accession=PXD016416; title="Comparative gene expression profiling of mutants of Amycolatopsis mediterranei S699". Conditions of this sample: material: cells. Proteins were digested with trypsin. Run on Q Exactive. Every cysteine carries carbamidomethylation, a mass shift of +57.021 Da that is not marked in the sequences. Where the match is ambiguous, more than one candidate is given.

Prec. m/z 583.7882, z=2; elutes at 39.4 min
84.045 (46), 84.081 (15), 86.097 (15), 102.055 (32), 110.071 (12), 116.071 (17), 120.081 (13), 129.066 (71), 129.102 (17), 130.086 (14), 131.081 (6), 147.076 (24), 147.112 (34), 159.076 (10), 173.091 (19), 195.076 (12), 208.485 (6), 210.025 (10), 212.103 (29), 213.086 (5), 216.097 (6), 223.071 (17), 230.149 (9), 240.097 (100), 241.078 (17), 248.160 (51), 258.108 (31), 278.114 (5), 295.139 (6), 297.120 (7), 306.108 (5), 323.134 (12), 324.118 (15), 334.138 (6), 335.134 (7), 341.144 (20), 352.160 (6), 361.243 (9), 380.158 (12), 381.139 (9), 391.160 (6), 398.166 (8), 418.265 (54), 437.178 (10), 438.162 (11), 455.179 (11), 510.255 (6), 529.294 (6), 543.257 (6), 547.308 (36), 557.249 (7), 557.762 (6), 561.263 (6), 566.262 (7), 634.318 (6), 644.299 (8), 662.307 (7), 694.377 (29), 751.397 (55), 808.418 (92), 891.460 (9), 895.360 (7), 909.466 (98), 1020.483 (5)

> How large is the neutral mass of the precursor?
Take the m/z, subtract 1.00728, multiply what remains by 2, and you get 1165.562 Da.

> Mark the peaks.
84.045 = immonium E-H2O, 84.081 = immonium K-NH3, 86.097 = immonium L/I, 102.055 = a1, 120.081 = immonium F, 129.102 = y1-H2O, 130.086 = y1-NH3, 131.081 = internal TG-CO, 147.112 = y1, 159.076 = internal TG, 216.097 = internal TGG, 230.149 = y2-H2O, 240.097 = b2-H2O, 248.160 = y2, 258.108 = b2, 334.138 = internal GFE, 341.144 = b3-H2O, 361.243 = y3, 391.160 = internal GGFE, 398.166 = b4-H2O, 418.265 = y4, 510.255 = y10-H2O 2+, 529.294 = y5-H2O, 547.308 = y5, 694.377 = y6, 751.397 = y7, 808.418 = y8, 891.460 = y9-H2O, 909.466 = y9

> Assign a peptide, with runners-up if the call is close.
  EQTGGFEGLTK | confident, 99%

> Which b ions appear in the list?
b2.